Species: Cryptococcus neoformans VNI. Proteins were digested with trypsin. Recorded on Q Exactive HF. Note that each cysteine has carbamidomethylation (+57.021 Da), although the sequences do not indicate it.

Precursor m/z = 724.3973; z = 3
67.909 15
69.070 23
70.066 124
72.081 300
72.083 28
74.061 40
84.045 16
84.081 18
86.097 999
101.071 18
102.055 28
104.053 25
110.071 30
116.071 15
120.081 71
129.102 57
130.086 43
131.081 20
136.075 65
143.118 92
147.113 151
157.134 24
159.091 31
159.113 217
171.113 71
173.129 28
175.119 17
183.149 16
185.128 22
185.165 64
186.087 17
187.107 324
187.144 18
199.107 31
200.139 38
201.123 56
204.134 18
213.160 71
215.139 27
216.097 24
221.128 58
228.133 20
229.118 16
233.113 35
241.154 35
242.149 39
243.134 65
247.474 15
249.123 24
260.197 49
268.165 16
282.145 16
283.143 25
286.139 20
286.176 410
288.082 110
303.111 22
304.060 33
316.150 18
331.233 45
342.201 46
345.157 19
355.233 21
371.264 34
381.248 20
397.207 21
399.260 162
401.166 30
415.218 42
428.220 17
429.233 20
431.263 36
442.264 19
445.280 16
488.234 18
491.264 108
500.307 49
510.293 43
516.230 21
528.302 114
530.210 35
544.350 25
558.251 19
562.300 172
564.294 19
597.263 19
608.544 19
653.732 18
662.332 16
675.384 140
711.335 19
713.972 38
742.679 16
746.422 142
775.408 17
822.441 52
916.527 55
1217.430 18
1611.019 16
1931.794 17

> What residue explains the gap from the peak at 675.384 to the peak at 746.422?
Measured gap 71.038 versus residue mass 71.037: a match to alanine (A).

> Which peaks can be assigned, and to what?
86.097: immonium L/I
286.176: b3
187.107: b2
72.081: immonium V
159.113: a2
562.300: y5
399.260: b4
147.113: y1
746.422: y7
675.384: y6
70.066: immonium P
528.302: b5
491.264: y4
143.118: internal GI-28
171.113: internal GI
213.160: internal VI
243.134: internal IE
185.165: internal VI-28
129.102: y1-18
916.527: y9
822.441: y17^2
260.197: y2
500.307: a5
342.201: internal VIE
331.233: y3
130.086: y1-17
510.293: b5-18
74.061: y1^2
242.149: internal GLA
371.264: a4
199.107: internal PT
102.055: immonium E
215.139: internal IE-28
216.097: internal NT
157.134: internal LA-28
185.128: internal LA
303.111: internal ACA
355.233: internal IGLA
381.248: b4-18
228.133: internal GIG
286.139: internal PTS
558.251: internal PTSGNT
345.157: internal LAC
84.081: immonium K-17
84.045: immonium E-18
268.165: b3-18

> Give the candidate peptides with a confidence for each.
1. SVVIEPTSGNTGIGLALACALK, probability 99%

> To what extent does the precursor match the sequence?
The error is +1.5 ppm, given a calculated m/z of 724.3962.